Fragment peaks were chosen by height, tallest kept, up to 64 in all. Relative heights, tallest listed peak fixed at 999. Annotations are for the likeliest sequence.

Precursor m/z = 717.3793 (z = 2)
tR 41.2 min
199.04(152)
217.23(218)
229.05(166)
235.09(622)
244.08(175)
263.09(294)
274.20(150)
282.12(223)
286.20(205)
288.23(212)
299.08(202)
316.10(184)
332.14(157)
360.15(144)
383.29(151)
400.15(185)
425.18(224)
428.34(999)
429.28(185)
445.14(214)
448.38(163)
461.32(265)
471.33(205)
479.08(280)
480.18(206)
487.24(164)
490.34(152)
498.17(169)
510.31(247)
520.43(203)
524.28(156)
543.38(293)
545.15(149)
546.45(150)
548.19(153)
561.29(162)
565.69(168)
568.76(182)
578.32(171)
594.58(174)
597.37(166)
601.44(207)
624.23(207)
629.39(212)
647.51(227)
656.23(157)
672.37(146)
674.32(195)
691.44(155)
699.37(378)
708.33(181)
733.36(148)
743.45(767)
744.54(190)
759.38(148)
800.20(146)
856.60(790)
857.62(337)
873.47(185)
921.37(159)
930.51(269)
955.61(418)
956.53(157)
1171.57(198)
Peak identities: y4 = 428.34 | y5 = 543.38 | y7 = 743.45 | y8 = 856.60 | y9 = 955.61 | y11 = 1171.57 | b2 = 263.09 | b4 = 479.08 | b5 = 578.32 | b6 = 691.44 | b3-H2O = 332.14 | b5-NH3 = 561.29 | b6-NH3 = 674.32 | b8-H2O = 873.47 | a2 = 235.09 | precursor-H2O 2+ = 708.33 | y4 iso1 = 429.28 | y7 iso1 = 744.54 | y8 iso1 = 857.62 | y9 iso1 = 956.53
Candidate sequences: {"N(deam)FSEVISIDPIAK": "95%"}
PTMs: deamidation on N1; Calculated mass: 1432.7450 Da; Precursor error: -0.6 ppm; Backbone bonds with an ion: 6 of 12; Measured neutral mass: 1432.744 Da; Residues whose order the peaks leave open: N1-F2, S3-E4, S7-I8, P10-K13

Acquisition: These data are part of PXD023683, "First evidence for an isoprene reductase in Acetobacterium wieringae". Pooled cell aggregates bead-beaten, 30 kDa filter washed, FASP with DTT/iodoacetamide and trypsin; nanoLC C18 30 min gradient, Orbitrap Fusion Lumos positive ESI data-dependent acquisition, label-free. Sample details: organism: enrichment culture (Acetobacterium wieringae and Comamonas sp.); material: cells; medium: H2/bicarbonate minimal medium; treatment: no isoprene; time: 10 days. Proteins were cut into peptides with trypsin. Recorded with HCD fragmentation (instrument: Orbitrap Fusion Lumos). Fragment tolerance: 0.5 m/z.